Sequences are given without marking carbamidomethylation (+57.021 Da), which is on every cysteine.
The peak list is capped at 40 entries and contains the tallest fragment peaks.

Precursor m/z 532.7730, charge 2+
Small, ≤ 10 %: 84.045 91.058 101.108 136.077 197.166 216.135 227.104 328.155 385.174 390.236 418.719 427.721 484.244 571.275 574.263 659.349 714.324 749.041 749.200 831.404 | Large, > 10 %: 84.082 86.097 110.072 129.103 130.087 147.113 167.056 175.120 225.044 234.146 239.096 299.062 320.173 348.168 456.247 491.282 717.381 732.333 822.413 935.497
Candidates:
  (-17.03)-QVHPETGVSK	0.99
Mods: cyclisation to pyroglutamate on the N-terminus; Theoretical neutral mass: 1063.5298 Da; Explained intensity: 74%; Bonds covered: 7 of 9; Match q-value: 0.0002; Protein match: Histone H2B (BN1205_038620, A0A0F7UNS9); Position in protein: 44-53; Organism: Toxoplasma gondii; Precursor neutral mass: 1063.531 Da
Peak identities: 147.113 y1, 234.146 y2, 390.236 y4, 491.282 y5, 717.381 y7, 427.721 y8²⁺, 348.168 b3, 574.263 b5, 732.333 b7, 831.404 b8, 129.103 y1-H2O, 130.087 y1-NH3, 216.135 y2-H2O, 418.719 y8-H2O²⁺, 935.497 y9-H2O, 714.324 b7-H2O, 84.045 a1, 320.173 a3, 227.104 internal PE, 385.174 internal PETG, 484.244 internal PETGV, 571.275 internal PETGVS, 84.082 immonium K-NH3, 101.108 immonium K, 110.072 immonium H

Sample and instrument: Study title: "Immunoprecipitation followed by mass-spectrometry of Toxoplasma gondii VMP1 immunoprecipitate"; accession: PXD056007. The origin of the sample is Toxoplasma gondii RH. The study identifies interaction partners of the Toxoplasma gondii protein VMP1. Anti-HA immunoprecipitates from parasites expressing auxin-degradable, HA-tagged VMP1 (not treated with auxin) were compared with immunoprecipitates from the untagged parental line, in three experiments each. The peptides result from digestion with trypsin. Instrument and fragmentation method: Q Exactive HF, HCD.